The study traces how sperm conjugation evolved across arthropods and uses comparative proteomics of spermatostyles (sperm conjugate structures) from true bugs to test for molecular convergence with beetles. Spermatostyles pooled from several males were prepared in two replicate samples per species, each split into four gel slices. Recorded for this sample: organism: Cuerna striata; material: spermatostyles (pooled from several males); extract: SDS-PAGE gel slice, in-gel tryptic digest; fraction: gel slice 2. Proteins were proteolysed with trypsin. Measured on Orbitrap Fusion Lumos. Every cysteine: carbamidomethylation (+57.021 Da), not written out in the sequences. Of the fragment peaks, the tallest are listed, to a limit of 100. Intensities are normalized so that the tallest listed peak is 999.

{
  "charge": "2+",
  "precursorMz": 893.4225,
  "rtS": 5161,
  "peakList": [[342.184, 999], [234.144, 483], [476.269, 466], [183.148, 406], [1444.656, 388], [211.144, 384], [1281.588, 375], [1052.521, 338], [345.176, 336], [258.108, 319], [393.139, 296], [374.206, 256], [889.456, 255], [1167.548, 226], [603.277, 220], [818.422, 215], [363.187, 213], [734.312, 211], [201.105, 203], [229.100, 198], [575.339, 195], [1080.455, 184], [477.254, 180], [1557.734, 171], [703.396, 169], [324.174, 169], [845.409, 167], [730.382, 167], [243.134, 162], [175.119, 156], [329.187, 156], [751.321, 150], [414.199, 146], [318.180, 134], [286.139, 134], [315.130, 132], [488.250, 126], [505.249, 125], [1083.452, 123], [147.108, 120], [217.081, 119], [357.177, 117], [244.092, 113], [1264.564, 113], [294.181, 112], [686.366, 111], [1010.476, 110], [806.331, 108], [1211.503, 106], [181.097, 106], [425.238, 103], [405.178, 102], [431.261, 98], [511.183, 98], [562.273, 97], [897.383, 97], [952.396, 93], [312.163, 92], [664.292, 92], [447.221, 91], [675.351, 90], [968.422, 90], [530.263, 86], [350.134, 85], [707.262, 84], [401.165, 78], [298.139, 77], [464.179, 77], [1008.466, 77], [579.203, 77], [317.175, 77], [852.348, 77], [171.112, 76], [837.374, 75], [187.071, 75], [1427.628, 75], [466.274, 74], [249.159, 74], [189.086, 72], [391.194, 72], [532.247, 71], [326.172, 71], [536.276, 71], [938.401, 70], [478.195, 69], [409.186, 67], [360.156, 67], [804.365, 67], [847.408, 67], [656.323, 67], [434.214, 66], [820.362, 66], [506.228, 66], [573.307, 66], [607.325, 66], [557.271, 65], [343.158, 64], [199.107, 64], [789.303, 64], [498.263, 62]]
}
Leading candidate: MPLYNDYADQVLESK
Conf.: 99%
Other contenders: nothing close
Elemental formula: C79H120N18O27S
Monoisotopic mass: 1784.8291 Da
Mass error: +0.8 ppm
Intensity explained: 64%
Bond coverage: 12 of 14
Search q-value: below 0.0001
Precursor neutral mass: 1784.830 Da
Residues the ladder does not order: M1-P2, S14-K15
Assigned peaks: internal PL-CO at 183.148, internal AD at 187.071, internal ES-CO at 189.086, a2+ at 201.105, internal PL at 211.144, internal ES at 217.081, b2+ at 229.100, y2+ at 234.144, internal LE at 243.134, internal DQ at 244.092, internal ADQ at 315.130, b3-H2O+ at 324.174, b3+ at 342.184, internal DQV at 343.158, y3-H2O+ at 345.176, internal DYA at 350.134, y3+ at 363.187, internal PLY at 374.206, internal LYN at 391.194, internal YND at 393.139, internal ADQV at 414.199, internal NDYA at 464.179, y4+ at 476.269, a4+ at 477.254, internal YADQ at 478.195, internal PLYN at 488.250, b4+ at 505.249, y5+ at 575.339, internal PLYND at 603.277, y6-NH3+ at 686.366, y6+ at 703.396, b6+ at 734.312, y7+ at 818.422, y8+ at 889.456, b7+ at 897.383, b8+ at 968.422, y9+ at 1052.521, b9+ at 1083.452, y10+ at 1167.548, b10+ at 1211.503, y11-NH3+ at 1264.564, y11+ at 1281.588, y12-NH3+ at 1427.628, y12+ at 1444.656, y13+ at 1557.734